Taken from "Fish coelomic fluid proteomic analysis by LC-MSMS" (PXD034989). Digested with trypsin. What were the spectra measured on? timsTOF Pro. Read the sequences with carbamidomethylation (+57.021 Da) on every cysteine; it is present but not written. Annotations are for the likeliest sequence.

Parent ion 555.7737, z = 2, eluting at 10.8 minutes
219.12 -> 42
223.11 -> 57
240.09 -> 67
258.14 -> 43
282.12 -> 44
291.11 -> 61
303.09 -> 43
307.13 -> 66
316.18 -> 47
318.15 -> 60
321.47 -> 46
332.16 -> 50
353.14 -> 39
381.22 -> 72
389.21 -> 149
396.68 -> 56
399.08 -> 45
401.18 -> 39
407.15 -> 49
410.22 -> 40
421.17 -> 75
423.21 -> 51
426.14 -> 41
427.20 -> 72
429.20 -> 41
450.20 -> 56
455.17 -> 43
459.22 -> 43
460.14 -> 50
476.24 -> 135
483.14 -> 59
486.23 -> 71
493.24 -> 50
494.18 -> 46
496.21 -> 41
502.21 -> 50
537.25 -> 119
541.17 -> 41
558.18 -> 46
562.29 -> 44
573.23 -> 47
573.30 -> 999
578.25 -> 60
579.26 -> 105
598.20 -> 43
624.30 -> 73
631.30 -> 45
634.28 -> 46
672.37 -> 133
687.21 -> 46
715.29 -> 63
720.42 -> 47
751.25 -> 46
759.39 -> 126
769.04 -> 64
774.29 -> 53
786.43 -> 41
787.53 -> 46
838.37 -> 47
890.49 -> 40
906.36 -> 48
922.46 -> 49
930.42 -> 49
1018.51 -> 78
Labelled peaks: 389.21 is y3 +NQK; 476.24 is y4 +S; 573.30 is y5 +P; 672.37 is y6 +V; 759.39 is y7 +S; 922.46 is y8 +Y; 258.14 is y2-17; 459.22 is y4-17; 421.17 is b4-18
Sequence: TSYSVPSNQK
Reliability: 99%
Modifications: none
Calculated monoisotopic mass: 1109.5353 Da
Intensity explained: 37%
Bonds covered: 6 of 9